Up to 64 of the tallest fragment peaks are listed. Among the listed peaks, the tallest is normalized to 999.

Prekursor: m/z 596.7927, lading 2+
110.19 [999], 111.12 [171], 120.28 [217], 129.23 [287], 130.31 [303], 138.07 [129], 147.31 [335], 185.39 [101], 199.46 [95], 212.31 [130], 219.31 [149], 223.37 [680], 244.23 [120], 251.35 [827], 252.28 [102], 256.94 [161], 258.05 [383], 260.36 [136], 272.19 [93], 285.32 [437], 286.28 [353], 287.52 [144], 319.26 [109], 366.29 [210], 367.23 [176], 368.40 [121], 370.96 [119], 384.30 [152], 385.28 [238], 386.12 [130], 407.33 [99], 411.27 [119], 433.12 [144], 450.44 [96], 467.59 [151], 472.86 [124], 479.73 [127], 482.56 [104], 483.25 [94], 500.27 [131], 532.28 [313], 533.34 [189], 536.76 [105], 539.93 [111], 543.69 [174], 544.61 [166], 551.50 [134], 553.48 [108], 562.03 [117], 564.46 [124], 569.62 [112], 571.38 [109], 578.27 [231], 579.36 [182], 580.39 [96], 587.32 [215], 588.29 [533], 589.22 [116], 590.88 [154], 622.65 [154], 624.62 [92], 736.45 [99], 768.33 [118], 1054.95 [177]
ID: HLGSSC[Carbamidomethyl]GSFIK
Chance of being right: 99%
Alternative assignments: none
Molecular formula: C51H81N15O16S
Calculated mass: 1191.5706 Da
Precursor error: +0.2 ppm
Explained intensity: 18%
Backbone bonds with an ion: 5 of 10
Ion assignments: 147.31 (y1), 260.36 (y2), 407.33 (y3), 551.50 (y5), 251.35 (b2), 768.33 (b8-18), 223.37 (a2)

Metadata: Organisms in this study: Homo sapiens and Mus musculus. The proteins were cleaved with trypsin. These are HCD spectra acquired on Orbitrap Fusion Lumos. Fragments were measured at unit resolution, so match them within 0.5 m/z.